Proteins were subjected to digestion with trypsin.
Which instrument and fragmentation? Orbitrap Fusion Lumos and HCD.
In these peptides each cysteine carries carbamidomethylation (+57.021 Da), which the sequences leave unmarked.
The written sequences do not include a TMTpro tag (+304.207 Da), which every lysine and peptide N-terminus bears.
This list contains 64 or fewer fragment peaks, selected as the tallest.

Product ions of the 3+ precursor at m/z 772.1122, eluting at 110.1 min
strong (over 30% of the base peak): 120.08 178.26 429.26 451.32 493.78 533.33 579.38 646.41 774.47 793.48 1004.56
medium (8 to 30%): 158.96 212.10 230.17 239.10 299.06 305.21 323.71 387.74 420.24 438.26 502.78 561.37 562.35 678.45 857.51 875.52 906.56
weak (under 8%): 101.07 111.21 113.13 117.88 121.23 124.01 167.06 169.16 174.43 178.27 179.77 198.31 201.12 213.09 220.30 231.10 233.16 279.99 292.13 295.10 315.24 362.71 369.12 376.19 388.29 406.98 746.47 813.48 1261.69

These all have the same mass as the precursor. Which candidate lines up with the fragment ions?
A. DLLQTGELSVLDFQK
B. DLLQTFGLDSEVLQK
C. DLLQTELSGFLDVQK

Answer: C, DLLQTELSGFLDVQK.

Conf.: secure
Assigned peaks: y1 = 451.32; y2 = 579.38; y3 = 678.45; y4 = 793.48; y5 = 906.56; b1 = 420.24; b2 = 533.33; b3 = 646.41; b4 = 774.47; b5 = 875.52; b6 = 1004.56; b9 = 1261.69; y2-H2O = 561.37; y2-NH3 = 562.35; b5-H2O = 857.51; a4 = 746.47; internal-LS = 201.12; internal-TE-H2O = 213.09; internal-TE = 231.10; internal-SGF = 292.13; internal-FLD = 376.19; imm Q = 101.07; imm F = 120.08; intact tag = 305.21